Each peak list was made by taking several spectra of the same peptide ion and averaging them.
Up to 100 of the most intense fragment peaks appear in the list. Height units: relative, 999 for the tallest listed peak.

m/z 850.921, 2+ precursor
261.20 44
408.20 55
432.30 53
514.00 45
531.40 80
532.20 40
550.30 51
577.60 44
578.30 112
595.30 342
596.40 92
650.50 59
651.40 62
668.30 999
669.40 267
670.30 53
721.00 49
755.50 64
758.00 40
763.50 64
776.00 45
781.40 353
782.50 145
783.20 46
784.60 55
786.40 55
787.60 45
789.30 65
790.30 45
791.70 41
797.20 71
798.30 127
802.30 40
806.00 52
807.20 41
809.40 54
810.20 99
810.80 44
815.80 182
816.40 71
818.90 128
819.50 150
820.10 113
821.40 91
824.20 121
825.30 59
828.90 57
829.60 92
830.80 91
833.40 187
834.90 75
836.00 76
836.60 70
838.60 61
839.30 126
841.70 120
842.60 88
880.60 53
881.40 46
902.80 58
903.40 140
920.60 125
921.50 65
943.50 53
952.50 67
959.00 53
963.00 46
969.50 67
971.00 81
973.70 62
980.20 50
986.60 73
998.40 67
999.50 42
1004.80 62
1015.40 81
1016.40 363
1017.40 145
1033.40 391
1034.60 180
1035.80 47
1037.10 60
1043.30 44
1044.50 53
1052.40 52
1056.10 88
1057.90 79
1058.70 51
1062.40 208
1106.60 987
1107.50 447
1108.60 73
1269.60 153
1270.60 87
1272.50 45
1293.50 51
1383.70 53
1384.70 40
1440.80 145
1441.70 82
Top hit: M[+15.9949]LGNYPEVLPYFNK
Confidence in the match: 99%
Modified residues: oxidation on M1
Matched intensity: 56%
Bond coverage: 7 of 13
Protein's organism: Schizosaccharomyces pombe
Fragment matches: 668.30 (y5+) | 1106.60 (y9+) | 1107.50 (y9+ isotope) | 1033.40 (b9+) | 1016.40 (b9-NH3+) | 781.40 (y6+) | 595.30 (b5+) | 669.40 (y5+ isotope) | 1034.60 (b9+ isotope) | 1269.60 (y10+) | 782.50 (y6+ isotope) | 1017.40 (b9-NH3+ isotope) | 1440.80 (y12+ or b12+) | 903.40 (b8-NH3+) | 920.60 (b8+) | 841.70 (parent-H2O++) | 578.30 (b5-NH3+) | 596.40 (b5+ isotope) | 821.40 (b7+) | 1270.60 (y10+ isotope) | 1015.40 (b9-H2O+) | 921.50 (b8+ isotope) | 763.50 (y6-H2O+) | 651.40 (y5-NH3+) | 408.20 (y3+) | 880.60 (y7+) | 1383.70 (y11+) | 432.30 (b4+) | 1293.50 (b11+) | 1384.70 (y11+ isotope)

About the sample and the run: The sample under study is from Schizosaccharomyces pombe. Fragmentation technique: CID. Fragment m/z values are accurate only to about 0.5.